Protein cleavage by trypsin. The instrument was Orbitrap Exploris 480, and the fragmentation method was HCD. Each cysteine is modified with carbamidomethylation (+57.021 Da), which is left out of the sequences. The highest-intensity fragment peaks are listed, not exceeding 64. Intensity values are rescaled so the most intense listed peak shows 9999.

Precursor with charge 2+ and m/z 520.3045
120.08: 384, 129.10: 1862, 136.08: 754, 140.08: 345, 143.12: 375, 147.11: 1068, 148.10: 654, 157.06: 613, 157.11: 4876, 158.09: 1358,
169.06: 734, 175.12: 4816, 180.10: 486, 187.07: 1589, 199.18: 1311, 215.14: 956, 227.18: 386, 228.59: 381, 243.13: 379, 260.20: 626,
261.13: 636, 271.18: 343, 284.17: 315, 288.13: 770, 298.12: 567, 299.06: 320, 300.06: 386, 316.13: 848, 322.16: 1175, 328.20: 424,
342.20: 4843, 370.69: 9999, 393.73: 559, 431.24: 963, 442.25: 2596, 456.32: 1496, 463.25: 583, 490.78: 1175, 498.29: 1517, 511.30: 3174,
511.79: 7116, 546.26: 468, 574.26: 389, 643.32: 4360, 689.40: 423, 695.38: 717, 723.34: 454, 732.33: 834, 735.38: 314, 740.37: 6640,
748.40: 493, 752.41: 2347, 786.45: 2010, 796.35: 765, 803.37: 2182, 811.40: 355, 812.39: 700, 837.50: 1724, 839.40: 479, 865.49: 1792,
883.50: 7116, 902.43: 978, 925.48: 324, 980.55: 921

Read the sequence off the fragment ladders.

The precursor, m/z 520.3045 with charge state 2+, has neutral mass 1038.594 Da.

The y-ion series, read from the C-terminus, with a start of 19.018 (water plus a proton):
y1 175.12: +156.10 = R
y? 689.40: +514.28 = a stretch of undetermined residues
y? 786.45: +97.05 = P
y? 883.50: +97.05 = P
Interval from the last y ion to the full peptide (MH+): 156.10 = R

b series, N-terminal end first, starting from the mass of a proton (1.007):
b? 695.38: +694.37 = a stretch of undetermined residues
b? 752.41: +57.03 = G
b? 865.49: +113.08 = L/I
Mass difference, last b ion to MH+ minus H2O: 156.10 = R

b 695.38 plus y 689.40 differs from the neutral mass plus two protons by 344.17 = a stretch of undetermined residues

What the steps support is RPP[344.17]GLR; they leave the rest open. Each L may be isoleucine.

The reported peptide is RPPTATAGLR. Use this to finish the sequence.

344.17: TATA, 344.170 by calculation
Its calculated mass is 1038.593 Da, and the precursor gives 1038.594.

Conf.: 99%
Peak annotations: precursor-NH3++ (511.79); y9 (883.50); y1-H2O (157.11); y1 (175.12); precursor-H2O++ (511.30); y9++ (442.25); b8 (752.41); y8 (786.45); b9 (865.49); a9 (837.50); y1-NH3 (158.09); b7 (695.38); y8++ (393.73); y3-NH3 (328.20); y7 (689.40); y2-NH3 (271.18); b8-NH3 (735.38)
Another precursor seems to contribute: EGIPPDQQR, 2+, precursor 520.26. Ions: b2 (187.07); y3 (431.24); y4 (546.26); y5 (643.32); y6 (740.37)